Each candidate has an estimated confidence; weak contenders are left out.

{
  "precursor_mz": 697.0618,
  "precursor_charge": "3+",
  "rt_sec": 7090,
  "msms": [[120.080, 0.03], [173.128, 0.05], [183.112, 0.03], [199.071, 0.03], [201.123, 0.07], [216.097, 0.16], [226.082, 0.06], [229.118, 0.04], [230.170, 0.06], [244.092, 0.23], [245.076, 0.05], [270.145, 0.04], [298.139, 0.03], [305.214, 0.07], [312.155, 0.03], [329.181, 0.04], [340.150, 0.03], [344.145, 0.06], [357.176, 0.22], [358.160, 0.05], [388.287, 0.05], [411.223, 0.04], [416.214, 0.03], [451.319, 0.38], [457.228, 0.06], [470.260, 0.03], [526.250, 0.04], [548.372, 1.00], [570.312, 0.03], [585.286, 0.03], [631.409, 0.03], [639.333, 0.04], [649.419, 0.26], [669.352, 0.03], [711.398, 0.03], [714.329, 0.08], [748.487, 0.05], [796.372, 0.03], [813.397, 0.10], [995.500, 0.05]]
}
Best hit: NEILDEVISLSQVTPK(+304.21) (confidence 99%)
Modifications: a TMTpro tag on K16
Theoretical neutral mass: 2088.1639 Da
Explained intensity: 88%
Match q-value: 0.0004
Neutral mass: 2088.164 Da
Order taken from the database: N1-E2, I8-Q12
Annotation: y2 (548.372); y1 (451.319); y3 (649.419); b2 (244.092); b3 (357.176); a2 (216.097); b7 (813.397); b6 (714.329); int. IS (201.123); cleaved tag (305.214); int. LDEV (457.228); b2-H2O (226.082); int. DEV (344.145); int. LDE (358.160); int. IS-CO (173.128); b9-H2O (995.500); y4 (748.487); int. DE (245.076); int. LD (229.118); a3 (329.181); int. IS-H2O (183.112); b5 (585.286); b7-NH3 (796.372); y3-H2O (631.409); b4 (470.260); int. SLSQ (416.214); b3-NH3 (340.150)

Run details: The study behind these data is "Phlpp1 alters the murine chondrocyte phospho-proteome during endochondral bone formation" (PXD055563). Sample source (organism): Mus musculus. Sample conditions: material: chondrocytes; extract: total protein (unenriched); fraction: 01. Proteolysis: trypsin. Measured on Orbitrap Fusion Lumos.